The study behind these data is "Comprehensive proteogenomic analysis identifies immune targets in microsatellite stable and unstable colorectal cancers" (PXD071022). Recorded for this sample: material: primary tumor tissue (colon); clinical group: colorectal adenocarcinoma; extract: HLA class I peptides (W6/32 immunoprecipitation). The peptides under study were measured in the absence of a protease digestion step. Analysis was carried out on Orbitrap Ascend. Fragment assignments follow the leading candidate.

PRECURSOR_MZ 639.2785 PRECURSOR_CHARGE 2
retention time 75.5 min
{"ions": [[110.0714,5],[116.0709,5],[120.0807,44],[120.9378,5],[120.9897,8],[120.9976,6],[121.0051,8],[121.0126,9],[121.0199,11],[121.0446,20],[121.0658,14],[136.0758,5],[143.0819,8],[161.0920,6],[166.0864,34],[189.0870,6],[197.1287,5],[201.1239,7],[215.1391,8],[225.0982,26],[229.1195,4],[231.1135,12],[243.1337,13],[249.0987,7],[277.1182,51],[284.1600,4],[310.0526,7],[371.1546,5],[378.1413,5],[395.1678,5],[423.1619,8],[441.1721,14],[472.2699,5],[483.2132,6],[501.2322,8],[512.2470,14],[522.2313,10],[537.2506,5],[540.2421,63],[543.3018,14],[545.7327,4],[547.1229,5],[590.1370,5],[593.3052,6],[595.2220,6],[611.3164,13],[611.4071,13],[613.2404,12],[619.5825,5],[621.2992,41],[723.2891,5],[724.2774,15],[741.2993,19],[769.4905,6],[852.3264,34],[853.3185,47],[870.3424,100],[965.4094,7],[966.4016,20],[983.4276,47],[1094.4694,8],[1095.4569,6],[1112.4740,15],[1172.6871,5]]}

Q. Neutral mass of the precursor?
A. Neutral mass: 1276.542 Da; formula: (m/z − 1.00728) × 2.

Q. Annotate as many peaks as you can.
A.
166.0864,y1
537.2506,y4
395.1678,b3
613.2404,b5
741.2993,b6
371.1546,b6(2+)
870.3424,b7
983.4276,b8
1112.4740,b9
277.1182,y2-18
249.0987,b2-17
378.1413,b3-17
723.2891,b6-18
724.2774,b6-17
852.3264,b7-18
853.3185,b7-17
965.4094,b8-18
966.4016,b8-17
483.2132,b8-18(2+)
215.1391,int. EL-28
243.1337,int. EL
110.0714,immonium H
120.0807,immonium F

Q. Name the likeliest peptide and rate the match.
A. QHESMQELEF
Match confidence: very strong
Could also be: none

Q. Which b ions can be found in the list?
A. b3, b5, b6, b7, b8 and b9.

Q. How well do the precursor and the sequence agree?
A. Taking 639.2770 as the calculated m/z, the error equals +2.4 ppm.

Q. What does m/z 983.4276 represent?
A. The peak at m/z 983.4276 is the ion b8, which here means the first 8 residues (QHESMQEL), charge 1+.

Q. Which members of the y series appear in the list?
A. y1 and y4.